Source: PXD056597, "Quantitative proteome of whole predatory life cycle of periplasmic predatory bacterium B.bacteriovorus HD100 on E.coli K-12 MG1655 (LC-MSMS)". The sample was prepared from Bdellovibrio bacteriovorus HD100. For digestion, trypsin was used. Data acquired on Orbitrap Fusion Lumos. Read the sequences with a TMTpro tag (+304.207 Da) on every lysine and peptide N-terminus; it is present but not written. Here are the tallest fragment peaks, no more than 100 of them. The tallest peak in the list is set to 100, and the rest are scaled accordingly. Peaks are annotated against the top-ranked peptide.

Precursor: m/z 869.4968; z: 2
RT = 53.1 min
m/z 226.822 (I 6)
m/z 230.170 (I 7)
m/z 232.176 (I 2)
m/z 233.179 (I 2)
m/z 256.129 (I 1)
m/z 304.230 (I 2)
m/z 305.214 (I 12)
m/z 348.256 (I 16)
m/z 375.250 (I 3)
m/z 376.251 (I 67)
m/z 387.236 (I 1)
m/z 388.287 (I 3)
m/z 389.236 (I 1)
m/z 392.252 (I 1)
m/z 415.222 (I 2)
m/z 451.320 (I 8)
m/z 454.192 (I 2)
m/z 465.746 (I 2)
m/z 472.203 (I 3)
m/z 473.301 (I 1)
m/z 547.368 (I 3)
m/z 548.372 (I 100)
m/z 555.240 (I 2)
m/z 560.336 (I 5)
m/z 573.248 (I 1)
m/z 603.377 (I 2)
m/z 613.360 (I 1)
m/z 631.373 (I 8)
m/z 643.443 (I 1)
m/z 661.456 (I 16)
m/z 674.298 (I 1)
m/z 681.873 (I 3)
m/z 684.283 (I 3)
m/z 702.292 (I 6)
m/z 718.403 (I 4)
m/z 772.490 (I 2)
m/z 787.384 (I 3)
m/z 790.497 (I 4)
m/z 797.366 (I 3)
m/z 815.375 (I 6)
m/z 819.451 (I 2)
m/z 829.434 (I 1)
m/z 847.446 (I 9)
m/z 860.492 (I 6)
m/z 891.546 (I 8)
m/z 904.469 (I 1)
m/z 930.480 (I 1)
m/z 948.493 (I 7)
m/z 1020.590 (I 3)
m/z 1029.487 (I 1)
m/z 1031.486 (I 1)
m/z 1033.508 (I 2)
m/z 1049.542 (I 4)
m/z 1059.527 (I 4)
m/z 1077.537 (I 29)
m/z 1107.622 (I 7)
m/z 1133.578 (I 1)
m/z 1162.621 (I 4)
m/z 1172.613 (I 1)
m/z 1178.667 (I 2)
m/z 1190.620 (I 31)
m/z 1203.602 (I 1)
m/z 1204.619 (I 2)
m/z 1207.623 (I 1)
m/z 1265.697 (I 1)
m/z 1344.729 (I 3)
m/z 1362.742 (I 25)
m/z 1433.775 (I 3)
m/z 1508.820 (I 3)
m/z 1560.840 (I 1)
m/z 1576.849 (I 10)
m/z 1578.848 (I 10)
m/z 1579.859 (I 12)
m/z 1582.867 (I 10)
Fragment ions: 451.320 y1; 548.372 y2; 661.456 y3; 790.497 y4; 891.546 y5; 1020.590 y6; 1107.622 y7; 1178.667 y8; 1265.697 y9; 1362.742 y10; 681.873 y10++; 376.251 b1; 473.301 b2; 560.336 b3; 631.373 b4; 718.403 b5; 847.446 b6; 948.493 b7; 1077.537 b8; 1190.620 b9; 643.443 y3-H2O; 772.490 y4-H2O; 1344.729 y10-H2O; 613.360 b4-H2O; 829.434 b6-H2O; 930.480 b7-H2O; 1059.527 b8-H2O; 1172.613 b9-H2O; 348.256 a1; 603.377 a4; 819.451 a6; 1049.542 a8; 1162.621 a9; 860.492 prec-H2O++; 256.129 internal-PSA; 472.203 internal-PSASE; 573.248 internal-PSASET; 305.214 tag ion
Proposed sequence: APSASETELPK [high]
Precursor error: -0.9 ppm; Backbone bonds with an ion: 10 of 10; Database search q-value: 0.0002; Protein match: Lipoprotein (Bd1913, Q6MLU2); Neutral mass: 1736.979 Da; Residues the ladder does not order: none